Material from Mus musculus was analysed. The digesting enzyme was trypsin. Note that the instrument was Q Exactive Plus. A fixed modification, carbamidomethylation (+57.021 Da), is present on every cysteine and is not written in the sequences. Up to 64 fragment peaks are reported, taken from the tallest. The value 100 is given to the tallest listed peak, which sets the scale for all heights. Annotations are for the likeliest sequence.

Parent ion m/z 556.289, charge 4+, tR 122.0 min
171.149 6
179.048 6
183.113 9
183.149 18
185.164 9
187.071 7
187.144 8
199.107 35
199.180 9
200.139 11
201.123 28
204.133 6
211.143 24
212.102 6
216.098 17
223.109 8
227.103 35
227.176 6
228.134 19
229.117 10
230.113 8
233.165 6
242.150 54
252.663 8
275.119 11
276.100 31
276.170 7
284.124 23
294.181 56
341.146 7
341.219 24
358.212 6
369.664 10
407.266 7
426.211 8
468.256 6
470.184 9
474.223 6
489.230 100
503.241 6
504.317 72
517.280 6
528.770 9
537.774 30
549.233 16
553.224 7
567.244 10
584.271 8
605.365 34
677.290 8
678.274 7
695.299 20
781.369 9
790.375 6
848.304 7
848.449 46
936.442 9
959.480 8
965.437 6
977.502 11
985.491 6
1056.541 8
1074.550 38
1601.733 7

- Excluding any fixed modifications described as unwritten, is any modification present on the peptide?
  No, none to report.

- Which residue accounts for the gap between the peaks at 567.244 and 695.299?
  The interval measures 128.055 and matches glutamine (Q), residue mass 128.059.

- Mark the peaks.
  y3²⁺ (204.133), a2 (223.109), y4²⁺ (252.663), y2-H2O (276.170), int PEG (284.124), y2 (294.181), int PEGG (341.146), int IQV (341.219), int PIF (358.212), y3 (407.266), int PEGGE (470.184), y4 (504.317), y10-H2O²⁺ (528.770), y10²⁺ (537.774), b5-H2O (549.233), b5 (567.244), y5 (605.365), b6-H2O (677.290), b6-NH3 (678.274), b6 (695.299), b7-H2O (790.375), y8 (848.449), b8 (936.442), y9-H2O (959.480), y9 (977.502), y10-H2O (1056.541), y10 (1074.550)

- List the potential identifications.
  YSTNTQIQVLPEGGETPIFK
How sure: very strong

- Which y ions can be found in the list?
  y2, y3, y4, y5, y8, y9 and y10.

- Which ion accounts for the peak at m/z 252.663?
  Assignment for m/z 252.663: y4²⁺, i.e. the last 4 residues (PIFK), charge 2+.

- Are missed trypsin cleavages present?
  No site was missed.

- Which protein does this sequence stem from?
  Scinderin (Scin, Q60604), residues 322 to 341.